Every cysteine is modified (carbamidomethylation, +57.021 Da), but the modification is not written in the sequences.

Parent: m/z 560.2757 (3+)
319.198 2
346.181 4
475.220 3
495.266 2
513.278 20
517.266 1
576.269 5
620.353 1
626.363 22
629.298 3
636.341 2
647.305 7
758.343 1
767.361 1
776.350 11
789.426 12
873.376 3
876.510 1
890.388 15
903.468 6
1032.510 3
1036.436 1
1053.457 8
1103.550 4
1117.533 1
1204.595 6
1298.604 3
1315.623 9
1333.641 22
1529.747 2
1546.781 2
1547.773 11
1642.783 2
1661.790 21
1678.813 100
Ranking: {"MK[hydroxyisobutyryl]ETAENYLGHTAK": "70%"}
Peak annotations: parent (1678.813); y12 (1333.641); y6 (626.363); y5 (513.278); b7 (890.388); y7 (789.426); b6 (776.350); y13 (1547.773); y12-H2O (1315.623); b8 (1053.457); b5 (647.305); y8 (903.468); y11 (1204.595); b4 (576.269); b2 (346.181); y10 (1103.550); b3 (475.220); b5-H2O (629.298); y9 (1032.510); y3 (319.198); y13-H2O (1529.747); y5-H2O (495.266); b6-H2O (758.343); b8-NH3 (1036.436)

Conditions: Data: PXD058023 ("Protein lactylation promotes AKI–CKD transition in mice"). Sample origin: Mus musculus. Recorded for this sample: material: kidney. Digestion: trypsin. Instrument for these spectra: timsTOF Pro. These are deconvoluted peaks, so an ion of higher charge, the precursor included, can appear at its 1+ m/z.